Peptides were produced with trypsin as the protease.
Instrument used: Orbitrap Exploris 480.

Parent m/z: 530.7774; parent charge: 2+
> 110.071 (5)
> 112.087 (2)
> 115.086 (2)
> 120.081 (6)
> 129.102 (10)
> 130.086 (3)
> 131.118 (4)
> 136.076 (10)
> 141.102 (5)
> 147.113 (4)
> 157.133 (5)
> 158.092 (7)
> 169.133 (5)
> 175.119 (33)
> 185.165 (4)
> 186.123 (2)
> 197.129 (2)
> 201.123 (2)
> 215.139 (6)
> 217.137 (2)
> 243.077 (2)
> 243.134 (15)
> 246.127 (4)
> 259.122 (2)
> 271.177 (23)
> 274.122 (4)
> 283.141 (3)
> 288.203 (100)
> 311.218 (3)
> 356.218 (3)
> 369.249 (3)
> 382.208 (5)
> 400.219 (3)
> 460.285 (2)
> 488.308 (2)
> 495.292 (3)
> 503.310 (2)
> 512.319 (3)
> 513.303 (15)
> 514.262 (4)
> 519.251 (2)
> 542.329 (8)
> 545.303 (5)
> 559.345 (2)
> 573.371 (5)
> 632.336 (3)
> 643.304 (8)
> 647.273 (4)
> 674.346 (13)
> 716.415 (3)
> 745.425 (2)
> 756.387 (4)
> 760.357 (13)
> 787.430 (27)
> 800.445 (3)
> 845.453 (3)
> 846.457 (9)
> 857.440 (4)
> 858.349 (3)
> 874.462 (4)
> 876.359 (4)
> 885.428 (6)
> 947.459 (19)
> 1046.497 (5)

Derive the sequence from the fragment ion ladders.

Precursor (2+) at m/z 530.7774: neutral mass 1059.540 Da.

y ladder as read from the C-terminus, with water plus a proton (19.018) as the base:
y1 175.119: +156.101 = R
y 545.303: +370.184 = a gap, not read here
y 674.346: +129.043 = E
y 787.430: +113.084 = L/I
y 947.459: +160.029 = C(+57.02)
Spacing between the final y ion and MH+: 113.09 = L/I

These singly charged ions give only part of the sequence: LC(+57.02)LE[370.184 Da]R. Mass does not tell L from I, so L stands for either.

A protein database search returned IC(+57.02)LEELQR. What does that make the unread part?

- ELQ: calculated 370.185, observed 370.184
Calculated mass 1059.538 Da; observed 1059.540 Da.

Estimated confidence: confident, 99%
Marked peaks:
immonium R-NH3	112.087
y1-NH3+	158.092
y1+	175.119
a2+	246.127
b2+	274.122
y4+	545.303
y5+	674.346
y6+	787.430
y7+	947.459
Probable second peptide in the scan: RIEDELEYPGQIK [z=3] - y1+ 147.113, b4+ 514.262, y5+ 542.329, b5+ 643.304, b6+ 756.387, b7+ 885.428